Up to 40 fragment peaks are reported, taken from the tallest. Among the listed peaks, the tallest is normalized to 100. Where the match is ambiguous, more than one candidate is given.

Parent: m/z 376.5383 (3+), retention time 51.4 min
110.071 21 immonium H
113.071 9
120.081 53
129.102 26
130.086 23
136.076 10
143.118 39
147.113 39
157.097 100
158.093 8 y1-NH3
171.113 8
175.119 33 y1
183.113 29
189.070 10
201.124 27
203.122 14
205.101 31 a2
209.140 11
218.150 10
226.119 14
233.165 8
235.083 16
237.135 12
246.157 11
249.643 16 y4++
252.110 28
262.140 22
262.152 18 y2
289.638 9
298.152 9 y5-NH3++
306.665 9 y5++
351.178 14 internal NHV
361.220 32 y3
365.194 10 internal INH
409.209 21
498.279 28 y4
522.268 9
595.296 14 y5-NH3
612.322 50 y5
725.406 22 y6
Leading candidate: TMGLINHVSR (confident)
PTMs: none | Elemental formula: C47H82N16O14S | Matched intensity: 36% | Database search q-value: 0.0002 | From protein: Heat-inducible transcription repressor HrcA (hrcA, Q8RH08) | Protein's organism: Fusobacterium nucleatum

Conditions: The sample derives from Fusobacterium nucleatum subsp. nucleatum ATCC 23726. Sample details: strain: ATCC 23726; material: cells; genome: NZ_CP028109.1. The proteins were cleaved with trypsin. Mass spectrometer Orbitrap Fusion, fragmentation HCD.